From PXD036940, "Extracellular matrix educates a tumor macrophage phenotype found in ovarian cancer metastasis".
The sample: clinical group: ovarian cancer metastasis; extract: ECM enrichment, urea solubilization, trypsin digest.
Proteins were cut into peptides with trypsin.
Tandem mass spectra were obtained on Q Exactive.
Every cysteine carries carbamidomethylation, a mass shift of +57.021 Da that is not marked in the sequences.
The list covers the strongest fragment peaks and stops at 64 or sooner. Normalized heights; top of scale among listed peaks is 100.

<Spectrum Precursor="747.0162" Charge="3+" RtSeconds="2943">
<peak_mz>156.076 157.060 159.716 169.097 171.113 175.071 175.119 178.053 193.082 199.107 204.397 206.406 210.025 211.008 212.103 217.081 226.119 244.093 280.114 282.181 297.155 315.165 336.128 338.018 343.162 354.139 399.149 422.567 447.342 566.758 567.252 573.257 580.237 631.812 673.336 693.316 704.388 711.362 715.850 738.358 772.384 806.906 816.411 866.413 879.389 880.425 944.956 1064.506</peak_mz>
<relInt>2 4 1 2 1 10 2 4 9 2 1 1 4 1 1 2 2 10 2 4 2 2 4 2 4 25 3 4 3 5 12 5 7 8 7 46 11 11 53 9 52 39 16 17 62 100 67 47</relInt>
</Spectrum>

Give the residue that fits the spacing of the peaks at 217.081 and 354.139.
The peaks are 137.058 apart, matching histidine (H) with residue mass 137.059.

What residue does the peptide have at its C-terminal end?
Serine, S.

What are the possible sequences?
TDHPEIGEGKPTPALSEEASSS (0.99)

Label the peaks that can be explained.
193.082 y2, 280.114 y3, 217.081 b2, 354.139 b3, 580.237 b5, 693.316 b6, 879.389 b8, 1064.506 b10, 631.812 b12++, 715.850 b14++, 772.384 b15++, 880.425 b17++, 944.956 b18++, 175.071 y2-H2O, 336.128 b3-H2O, 806.906 b16-H2O++, 169.097 int(PA), 171.113 int(IG), 199.107 int(PT), 244.093 int(GEG), 282.181 int(PAL), 297.155 int(EGK-H2O), 315.165 int(EGK)

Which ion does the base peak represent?
At m/z 880.425: b17++, corresponding to the first 17 residues (TDHPEIGEGKPTPALSE), charge 2+.

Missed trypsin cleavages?
Count: 0.

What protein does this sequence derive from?
MICOS complex subunit MIC60 (IMMT, Q16891), residues 171 to 192.

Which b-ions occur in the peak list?
b2, b3, b5, b6, b8, b10, b12, b14, b15, b17 and b18.